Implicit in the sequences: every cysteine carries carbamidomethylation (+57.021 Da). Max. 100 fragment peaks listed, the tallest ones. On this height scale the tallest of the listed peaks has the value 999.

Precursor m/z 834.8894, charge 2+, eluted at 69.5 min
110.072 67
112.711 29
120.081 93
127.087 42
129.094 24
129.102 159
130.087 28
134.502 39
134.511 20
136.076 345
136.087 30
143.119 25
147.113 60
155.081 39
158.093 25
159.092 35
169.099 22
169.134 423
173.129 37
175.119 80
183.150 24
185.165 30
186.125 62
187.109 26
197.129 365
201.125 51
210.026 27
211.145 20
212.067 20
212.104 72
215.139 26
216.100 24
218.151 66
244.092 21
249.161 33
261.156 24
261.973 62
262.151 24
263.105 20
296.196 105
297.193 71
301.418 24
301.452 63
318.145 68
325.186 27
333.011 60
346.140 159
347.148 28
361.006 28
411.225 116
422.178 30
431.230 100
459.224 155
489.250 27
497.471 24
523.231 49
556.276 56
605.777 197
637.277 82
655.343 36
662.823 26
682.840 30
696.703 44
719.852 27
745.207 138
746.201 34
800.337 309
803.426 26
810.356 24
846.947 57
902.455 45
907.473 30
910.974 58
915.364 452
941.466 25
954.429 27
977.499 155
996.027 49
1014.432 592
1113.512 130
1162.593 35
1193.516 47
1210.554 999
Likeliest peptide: [Gln->pyro-Glu]-QAYLPVVDYNTCSR
Match probability: 99%
Mods: cyclisation to pyroglutamate on the N-terminus; Elemental formula: C73H109N19O24S; Share of listed intensity explained: 65%; Bonds covered: 11 of 13; Protein: pancreatic elastase (cela1.6, Q6AZC0); Location: 176-189; Organism: Danio rerio; Measured neutral mass: 1667.764 Da
Explained peaks: {"y1": 175.119, "y2": 262.151, "y3": 422.178, "y4": 523.231, "y5": 637.277, "y6": 800.337, "y7": 915.364, "y8": 1014.432, "y10": 1210.554, "y10²⁺": 605.777, "b3": 346.140, "b4": 459.224, "b5": 556.276, "b6": 655.343, "y1-NH3": 158.093, "a2": 155.081, "a3": 318.145, "a4": 431.230, "int(PV-CO)": 169.134, "int(LP-CO)": 183.150, "int(PV)": 197.129, "int(LP)": 211.145, "int(NT)": 216.100, "int(PVV)": 296.196, "int(PVVD)": 411.225, "immonium Y": 136.076}

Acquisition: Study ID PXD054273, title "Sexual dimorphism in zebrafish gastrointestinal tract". The material is from Danio rerio. The sample was digested using trypsin. MS instrument: Q Exactive HF | fragmentation: HCD.